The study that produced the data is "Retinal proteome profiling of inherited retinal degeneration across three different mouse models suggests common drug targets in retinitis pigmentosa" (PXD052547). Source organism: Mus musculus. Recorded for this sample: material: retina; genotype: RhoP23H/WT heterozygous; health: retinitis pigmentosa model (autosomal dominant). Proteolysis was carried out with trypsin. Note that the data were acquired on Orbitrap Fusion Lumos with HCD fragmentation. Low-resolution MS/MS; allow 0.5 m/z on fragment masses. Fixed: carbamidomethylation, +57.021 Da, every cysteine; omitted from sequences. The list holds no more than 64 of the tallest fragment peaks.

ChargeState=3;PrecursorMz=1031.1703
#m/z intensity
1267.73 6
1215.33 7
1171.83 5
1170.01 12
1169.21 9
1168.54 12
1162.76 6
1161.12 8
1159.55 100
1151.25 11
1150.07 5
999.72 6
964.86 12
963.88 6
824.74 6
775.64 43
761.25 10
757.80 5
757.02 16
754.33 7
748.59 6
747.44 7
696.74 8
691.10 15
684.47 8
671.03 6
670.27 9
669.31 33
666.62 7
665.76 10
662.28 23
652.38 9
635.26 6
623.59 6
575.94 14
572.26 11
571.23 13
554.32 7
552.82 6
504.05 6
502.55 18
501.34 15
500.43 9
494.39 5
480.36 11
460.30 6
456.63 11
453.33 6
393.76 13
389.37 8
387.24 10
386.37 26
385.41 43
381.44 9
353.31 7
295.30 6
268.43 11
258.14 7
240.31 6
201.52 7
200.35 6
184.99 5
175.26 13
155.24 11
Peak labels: 1159.55 [y21^2+], 775.64 [b7], 385.41 [y3], 662.28 [b6], 502.55 [b5], 691.10 [y12^2+], 175.26 [y1], 1168.54 [y10 or b22^2+], 500.43 [y4], 389.37 [b4], 1267.73 [y11], 824.74 [y15^2+]
Likeliest peptide: DSEGLCIPCQ[Deamidated]PGEPGLLVGQINQQDPLR
Confidence in the match: very weak
Other candidates: DSEGLCIPCQPGEPGLLVGQINQQDPLR selected as M+1, very weak